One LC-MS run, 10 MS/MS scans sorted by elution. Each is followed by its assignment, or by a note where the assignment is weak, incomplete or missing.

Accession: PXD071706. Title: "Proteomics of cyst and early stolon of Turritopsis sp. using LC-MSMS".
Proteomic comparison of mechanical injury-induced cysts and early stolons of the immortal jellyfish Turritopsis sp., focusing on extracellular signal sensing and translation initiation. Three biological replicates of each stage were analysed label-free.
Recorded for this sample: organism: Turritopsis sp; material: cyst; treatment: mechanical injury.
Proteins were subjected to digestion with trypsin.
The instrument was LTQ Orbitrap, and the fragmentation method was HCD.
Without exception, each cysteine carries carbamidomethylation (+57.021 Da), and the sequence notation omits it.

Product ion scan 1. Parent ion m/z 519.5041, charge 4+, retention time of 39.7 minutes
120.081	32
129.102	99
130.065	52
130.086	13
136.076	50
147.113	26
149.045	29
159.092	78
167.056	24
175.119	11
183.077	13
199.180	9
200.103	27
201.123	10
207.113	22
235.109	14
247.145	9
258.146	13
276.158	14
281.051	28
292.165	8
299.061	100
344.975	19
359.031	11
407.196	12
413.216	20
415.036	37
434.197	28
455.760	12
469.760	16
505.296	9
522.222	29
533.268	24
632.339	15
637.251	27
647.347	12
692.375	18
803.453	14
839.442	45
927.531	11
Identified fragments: y1 +K = 147.11, y2 +E = 276.16, y3 +M = 407.20, y4 +D = 522.22, y5 +D = 637.25, b2 +KY = 292.17, b7^2 = 413.22, b8^2 +I = 469.76, y1-H2O = 129.10, y1-NH3 = 130.09, y2-H2O = 258.15, internal-PIEHGI = 647.35, Y immonium = 136.08, W immonium = 159.09
ID: KYPIEHGIVTNWDDMEK (prob. 0.99)
Elemental formula: C93H139N23O29S | Bond coverage: 8 of 16 | Measured neutral mass: 2073.987 Da | Stretches of unproven order: K1-Y2, P3-G7, V9-W12

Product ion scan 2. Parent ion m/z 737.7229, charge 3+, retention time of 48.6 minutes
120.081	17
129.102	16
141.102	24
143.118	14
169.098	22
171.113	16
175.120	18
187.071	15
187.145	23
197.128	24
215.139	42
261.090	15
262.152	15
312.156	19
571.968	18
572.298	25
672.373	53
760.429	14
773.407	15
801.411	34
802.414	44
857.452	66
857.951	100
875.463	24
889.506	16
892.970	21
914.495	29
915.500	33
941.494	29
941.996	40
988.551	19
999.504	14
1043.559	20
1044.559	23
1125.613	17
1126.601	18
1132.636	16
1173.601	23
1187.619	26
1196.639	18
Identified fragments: y1 +R = 175.12, y2 +S = 262.15, y7 = 760.43, y8 +D = 875.46, y9 +L = 988.55, y10 +H = 1125.61, y11 +A = 1196.64, y14^2 +TTF = 773.41, y16^2 +PA = 857.45, y17^2 +A = 892.97, y18^2 +P = 941.49, b2 +LT = 215.14, y6-NH3 = 672.37, b2-H2O = 197.13, b3-H2O = 312.16, a2 = 187.15, internal-PA-CO = 141.10, internal-PA = 169.10, internal-DA = 187.07, F immonium = 120.08, y16^2 13C = 857.95, y18^2 13C = 942.00
ID: LTDPAPATTFAHLDANTVLSR (prob. 0.99)
Elemental formula: C97H155N27O32 | Bond coverage: 12 of 20 | Measured neutral mass: 2210.147 Da | Stretches of unproven order: L1-T2, P6-A7, T8-F10, A15-L19

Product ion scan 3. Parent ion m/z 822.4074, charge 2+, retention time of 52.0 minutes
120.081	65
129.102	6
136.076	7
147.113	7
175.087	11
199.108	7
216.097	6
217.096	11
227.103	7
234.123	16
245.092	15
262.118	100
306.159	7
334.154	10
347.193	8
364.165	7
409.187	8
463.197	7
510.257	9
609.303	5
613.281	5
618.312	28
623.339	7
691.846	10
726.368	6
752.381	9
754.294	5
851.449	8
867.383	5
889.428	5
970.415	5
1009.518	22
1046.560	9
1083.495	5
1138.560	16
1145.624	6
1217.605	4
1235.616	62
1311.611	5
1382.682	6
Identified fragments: no ion series assigned
ID: not identified
Measured neutral mass: 1642.800 Da

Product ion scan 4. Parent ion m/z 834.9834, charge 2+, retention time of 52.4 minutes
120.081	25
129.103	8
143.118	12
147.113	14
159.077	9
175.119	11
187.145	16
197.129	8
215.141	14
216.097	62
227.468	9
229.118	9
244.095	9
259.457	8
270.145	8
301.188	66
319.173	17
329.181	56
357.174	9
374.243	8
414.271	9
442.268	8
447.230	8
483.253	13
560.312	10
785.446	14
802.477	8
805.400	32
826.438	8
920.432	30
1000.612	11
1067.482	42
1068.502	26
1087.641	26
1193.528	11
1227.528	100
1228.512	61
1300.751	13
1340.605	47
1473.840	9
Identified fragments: y1 +K = 147.11, y3 +NL = 374.24, y7 = 802.48, y9 +VV = 1000.61, y10 +S = 1087.64, y12 +NV = 1300.75, y15^2 +PTA = 785.45, b2 +VP = 197.13, b5 +TAN = 483.25, y1-H2O = 129.10, y8-H2O^2 = 442.27
ID: VPTANVSVVDLTVNLK (prob. 0.90)
Elemental formula: C74H129N19O24 | Bond coverage: 9 of 15 | Measured neutral mass: 1667.952 Da | Stretches of unproven order: T3-A4, D10-V13, N14-L15

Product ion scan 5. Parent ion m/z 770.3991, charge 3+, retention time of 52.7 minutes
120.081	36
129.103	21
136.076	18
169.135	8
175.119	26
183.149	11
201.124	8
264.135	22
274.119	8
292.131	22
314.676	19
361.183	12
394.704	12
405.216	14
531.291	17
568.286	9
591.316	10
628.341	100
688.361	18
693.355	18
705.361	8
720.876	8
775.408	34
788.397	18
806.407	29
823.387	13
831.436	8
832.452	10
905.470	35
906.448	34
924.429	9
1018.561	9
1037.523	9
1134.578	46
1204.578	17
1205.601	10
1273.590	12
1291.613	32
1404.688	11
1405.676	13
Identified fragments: y1 +R = 175.12, y3 +AD = 361.18, y5 +GI = 531.29, y6 +P = 628.34, y6^2 = 314.68, y7 +F = 775.41, y8 +M = 906.45, y12 = 1204.58, y13 +S = 1291.61, y14 +L = 1404.69, b5 = 591.32, b6 +N = 705.36, b7 +T = 806.41, b8 +V = 905.47, b9 +L = 1018.56, y13-H2O = 1273.59, b7-H2O = 788.40, b7-H2O^2 = 394.70, b14-H2O^2 = 693.36, internal-TV = 201.12, F immonium = 120.08, Y immonium = 136.08
ID: KDLYANTVLSGGT(-18.01)TMFPGIADR (prob. 0.45); else KDLYANTVLSGGTT(-18.01)MFPGIADR (prob. 0.45); else something unlisted (prob. 0.10)
Localization is not certain.
Measured neutral mass: 2308.175 Da

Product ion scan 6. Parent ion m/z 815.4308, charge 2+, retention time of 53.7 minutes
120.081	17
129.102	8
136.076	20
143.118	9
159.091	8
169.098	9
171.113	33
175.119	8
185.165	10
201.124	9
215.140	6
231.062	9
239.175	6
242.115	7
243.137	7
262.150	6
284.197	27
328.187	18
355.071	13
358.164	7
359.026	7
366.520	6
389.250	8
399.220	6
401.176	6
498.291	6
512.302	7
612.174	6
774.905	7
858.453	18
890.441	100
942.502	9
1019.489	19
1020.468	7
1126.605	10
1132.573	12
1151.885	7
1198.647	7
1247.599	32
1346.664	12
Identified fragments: no ion series assigned
ID: no peptide assigned
Measured neutral mass: 1628.847 Da

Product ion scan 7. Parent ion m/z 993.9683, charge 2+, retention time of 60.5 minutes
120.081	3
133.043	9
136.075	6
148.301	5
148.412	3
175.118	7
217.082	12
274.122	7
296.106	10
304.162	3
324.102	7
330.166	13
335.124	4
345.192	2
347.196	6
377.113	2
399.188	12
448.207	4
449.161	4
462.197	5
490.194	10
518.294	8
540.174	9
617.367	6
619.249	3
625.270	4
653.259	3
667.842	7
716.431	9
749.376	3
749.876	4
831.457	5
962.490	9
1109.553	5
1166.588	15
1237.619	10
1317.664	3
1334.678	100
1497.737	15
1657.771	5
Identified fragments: y1 +R = 175.12, y4 +SIE(+14.02) = 518.29, y5 +V = 617.37, y6 +V = 716.43, y7 +D = 831.46, y8 +M = 962.49, y9 +F = 1109.55, y10 +G = 1166.59, y11 +A = 1237.62, y12 +P = 1334.68, y12^2 = 667.84, y13 +Y = 1497.74, y13^2 = 749.38, y14 +C = 1657.77, b2 +TD = 217.08, b3 +I = 330.17, b4 +C = 490.19, b5 +Y = 653.26, y12-NH3 = 1317.66, internal-IC = 274.12, internal-CY-CO = 296.11, internal-CY = 324.10, F immonium = 120.08, C(cam) immonium = 133.04, Y immonium = 136.08, y13^2 13C = 749.88
ID: TDICYPAGFMDVVSIE(+14.02)R (prob. 0.55); else something unlisted (prob. 0.45)
Measured neutral mass: 1985.922 Da

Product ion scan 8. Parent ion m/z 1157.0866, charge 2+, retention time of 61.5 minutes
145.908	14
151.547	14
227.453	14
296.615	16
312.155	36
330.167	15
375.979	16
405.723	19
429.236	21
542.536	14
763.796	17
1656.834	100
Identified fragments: y15 = 1656.83, b3 +ETV = 330.17, b4 +V = 429.24, b3-H2O = 312.16
ID: ETVVEVPNVSWEDIGGLENVK (prob. 0.35); else something unlisted (prob. 0.65)
Measured neutral mass: 2312.159 Da

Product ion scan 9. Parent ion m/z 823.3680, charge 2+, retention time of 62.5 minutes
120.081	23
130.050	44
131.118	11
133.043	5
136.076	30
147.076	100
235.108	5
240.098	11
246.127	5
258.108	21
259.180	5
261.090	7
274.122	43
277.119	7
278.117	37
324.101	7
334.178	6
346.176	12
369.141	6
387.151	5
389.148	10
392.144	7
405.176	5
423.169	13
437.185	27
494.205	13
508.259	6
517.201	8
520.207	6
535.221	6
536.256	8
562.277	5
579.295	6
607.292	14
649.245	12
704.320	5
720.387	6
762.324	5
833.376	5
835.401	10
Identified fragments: y1 +Q = 147.08, y2 +M = 278.12, y4 +QE = 535.22, b2 +LC = 274.12, b3 +Y = 437.19, b4 +V = 536.26, b5 +A = 607.29, b7 +LD = 835.40, y1-NH3 = 130.05, y2-NH3 = 261.09, y3-H2O = 389.15, a2 = 246.13, a4 = 508.26, a5 = 579.30, internal-EQ-H2O = 240.10, internal-EQ = 258.11, internal-FE = 277.12, internal-CY = 324.10, internal-YVA = 334.18, internal-EQE-H2O = 369.14, internal-EQE = 387.15, internal-DFE = 392.14, internal-FEQ = 405.18, internal-CYV = 423.17, internal-CYVA = 494.21, internal-DFEQ = 520.21, F immonium = 120.08, C(cam) immonium = 133.04, Y immonium = 136.08
ID: LCYVALDFEQEMQ (prob. 0.99)
Elemental formula: C72H108N16O24S2 | Bond coverage: 8 of 12 | Measured neutral mass: 1644.721 Da | Stretches of unproven order: L1-C2, L6-D7, F8-E9, Q10-E11

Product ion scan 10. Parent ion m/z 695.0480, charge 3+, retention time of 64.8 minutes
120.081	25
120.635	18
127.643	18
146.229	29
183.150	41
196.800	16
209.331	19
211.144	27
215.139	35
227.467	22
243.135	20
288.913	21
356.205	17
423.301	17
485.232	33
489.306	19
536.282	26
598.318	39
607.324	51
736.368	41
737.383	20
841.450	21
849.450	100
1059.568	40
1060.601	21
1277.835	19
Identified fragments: y5 = 536.28, y6 +A = 607.32, y7 +E = 736.37, y8 +L = 849.45, y10 +PI = 1059.57, b2 +LE = 243.14, b4 +NQ = 485.23, b5 +L = 598.32, a2 = 215.14, internal-PI-CO = 183.15, internal-PI = 211.14, F immonium = 120.08
ID: LENQLLQANPILEAFGNAK (prob. 0.90)
Elemental formula: C93H151N25O29 | Bond coverage: 8 of 18 | Measured neutral mass: 2082.122 Da | Stretches of unproven order: L1-E2, N3-Q4, L6-N9, P10-I11, F15-K19